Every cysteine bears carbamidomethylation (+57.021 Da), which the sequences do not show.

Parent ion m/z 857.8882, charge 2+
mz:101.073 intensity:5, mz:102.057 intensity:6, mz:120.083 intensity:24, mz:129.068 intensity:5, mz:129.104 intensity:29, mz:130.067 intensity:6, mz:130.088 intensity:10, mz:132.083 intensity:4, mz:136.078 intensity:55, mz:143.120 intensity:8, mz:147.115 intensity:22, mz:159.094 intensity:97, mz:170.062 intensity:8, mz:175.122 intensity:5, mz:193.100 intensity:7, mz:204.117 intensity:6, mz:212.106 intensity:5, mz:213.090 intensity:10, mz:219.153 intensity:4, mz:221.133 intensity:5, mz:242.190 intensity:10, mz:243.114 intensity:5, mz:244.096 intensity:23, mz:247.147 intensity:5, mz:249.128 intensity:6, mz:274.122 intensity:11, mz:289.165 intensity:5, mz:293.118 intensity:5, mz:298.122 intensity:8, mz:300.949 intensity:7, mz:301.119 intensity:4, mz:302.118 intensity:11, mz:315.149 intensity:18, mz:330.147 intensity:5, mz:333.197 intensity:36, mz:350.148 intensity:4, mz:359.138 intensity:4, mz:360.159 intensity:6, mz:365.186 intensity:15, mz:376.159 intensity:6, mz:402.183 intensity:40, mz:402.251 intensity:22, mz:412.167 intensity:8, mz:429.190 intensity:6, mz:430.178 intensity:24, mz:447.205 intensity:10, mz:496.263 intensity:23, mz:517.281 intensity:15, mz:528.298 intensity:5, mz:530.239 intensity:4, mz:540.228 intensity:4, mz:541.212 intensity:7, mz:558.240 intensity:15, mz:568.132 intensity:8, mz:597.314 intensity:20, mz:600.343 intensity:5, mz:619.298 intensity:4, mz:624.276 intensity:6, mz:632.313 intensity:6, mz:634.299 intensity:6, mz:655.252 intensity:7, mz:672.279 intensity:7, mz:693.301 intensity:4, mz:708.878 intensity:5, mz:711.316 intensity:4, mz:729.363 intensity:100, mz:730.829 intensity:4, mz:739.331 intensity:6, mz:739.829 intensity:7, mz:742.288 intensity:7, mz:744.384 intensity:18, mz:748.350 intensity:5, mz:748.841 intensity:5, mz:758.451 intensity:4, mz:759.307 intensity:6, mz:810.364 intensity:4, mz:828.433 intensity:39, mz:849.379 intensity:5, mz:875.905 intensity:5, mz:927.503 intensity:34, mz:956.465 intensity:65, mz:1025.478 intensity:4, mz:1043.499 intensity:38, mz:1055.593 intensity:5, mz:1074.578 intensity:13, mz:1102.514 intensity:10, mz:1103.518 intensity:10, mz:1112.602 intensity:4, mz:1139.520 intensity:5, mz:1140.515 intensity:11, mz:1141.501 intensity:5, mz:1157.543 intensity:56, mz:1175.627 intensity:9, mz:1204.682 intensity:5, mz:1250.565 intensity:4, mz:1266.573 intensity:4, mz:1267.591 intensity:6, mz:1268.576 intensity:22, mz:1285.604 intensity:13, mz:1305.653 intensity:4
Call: AGDWQNSPDFTYWK
Chance of being right: 0.99
Close rivals: nothing close
PTMs: none
Matched intensity: 61%
Cleavages seen: 11 of 13
Order not shown by the fragments: A1-G2, P8-D9
Ion assignments: [(101.073, "a(2)"), (120.083, "imm. F"), (129.068, "b(2)"), (129.104, "y(1)-18"), (130.088, "y(1)-17"), (136.078, "imm. Y"), (147.115, "y(1)"), (159.094, "imm. W"), (213.090, "int PD"), (221.133, "int FT-28"), (243.114, "int QN"), (244.096, "b(3)"), (249.128, "int FT"), (274.122, "int DW-28"), (302.118, "int DW"), (315.149, "int WQ"), (330.147, "int QNS"), (333.197, "y(2)"), (359.138, "int GDW"), (360.159, "int PDF"), (402.183, "a(4)"), (412.167, "b(4)-18"), (430.178, "b(4)"), (496.263, "y(3)"), (540.228, "b(5)-18"), (541.212, "b(5)-17"), (558.240, "b(5)"), (597.314, "y(4)"), (624.276, "int PDFTY"), (634.299, "y(10)-18(2+)"), (655.252, "b(6)-17"), (672.279, "b(6)"), (742.288, "b(7)-17"), (744.384, "y(5)"), (810.364, "int PDFTYW"), (849.379, "precursor-17(2+)"), (956.465, "y(7)"), (1043.499, "y(8)"), (1140.515, "y(9)-17"), (1157.543, "y(9)"), (1267.591, "y(10)-18"), (1268.576, "y(10)-17"), (1285.604, "y(10)")]

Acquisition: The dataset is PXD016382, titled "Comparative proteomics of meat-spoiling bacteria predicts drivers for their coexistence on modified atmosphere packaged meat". The sample: material: bacterial cells; medium: meat simulation medium; time: exponential growth phase. Cleavage enzyme: trypsin. Precursors were fragmented using HCD; instrument: Q Exactive HF-X.